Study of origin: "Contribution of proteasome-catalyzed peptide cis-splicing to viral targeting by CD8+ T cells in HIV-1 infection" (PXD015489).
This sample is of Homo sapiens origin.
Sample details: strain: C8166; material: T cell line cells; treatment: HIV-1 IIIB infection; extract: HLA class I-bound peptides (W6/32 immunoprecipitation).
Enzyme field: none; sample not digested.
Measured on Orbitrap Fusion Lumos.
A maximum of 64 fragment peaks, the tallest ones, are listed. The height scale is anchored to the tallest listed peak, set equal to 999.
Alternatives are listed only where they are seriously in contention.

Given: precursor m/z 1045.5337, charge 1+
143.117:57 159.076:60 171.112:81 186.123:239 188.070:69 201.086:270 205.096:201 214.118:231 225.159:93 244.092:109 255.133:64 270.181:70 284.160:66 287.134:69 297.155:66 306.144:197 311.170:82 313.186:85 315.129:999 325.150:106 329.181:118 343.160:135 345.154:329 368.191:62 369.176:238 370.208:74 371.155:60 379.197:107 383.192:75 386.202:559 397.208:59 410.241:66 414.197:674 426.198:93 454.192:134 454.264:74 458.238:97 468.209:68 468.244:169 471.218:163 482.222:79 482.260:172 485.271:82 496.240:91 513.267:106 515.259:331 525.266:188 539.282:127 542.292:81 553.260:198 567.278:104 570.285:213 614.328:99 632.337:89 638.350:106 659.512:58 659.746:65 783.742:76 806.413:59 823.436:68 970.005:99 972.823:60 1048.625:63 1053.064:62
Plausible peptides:
  AENVVGIGTW 0.99
Mods: none
Mass error: +2.3 ppm
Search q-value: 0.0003
Protein match: Armadillo repeat-containing X-linked protein 4 (ARMCX4, Q5H9R4)
Residues: 1171-1180
Organism: Homo sapiens
Precursor neutral mass: 1044.526 Da
What each peak is: 205.096 -> y1; 306.144 -> y2; 632.337 -> y6; 201.086 -> b2; 315.129 -> b3; 414.197 -> b4; 513.267 -> b5; 570.285 -> b6; 345.154 -> y3-18; 458.238 -> y4-18; 515.259 -> y5-18; 614.328 -> y6-18; 496.240 -> b5-17; 553.260 -> b6-17; 287.134 -> a3; 386.202 -> a4; 485.271 -> a5; 542.292 -> a6; 270.181 -> int(VGI); 313.186 -> int(NVV); 325.150 -> int(ENV-18); 329.181 -> int(GIGT); 343.160 -> int(ENV); 370.208 -> int(NVVG)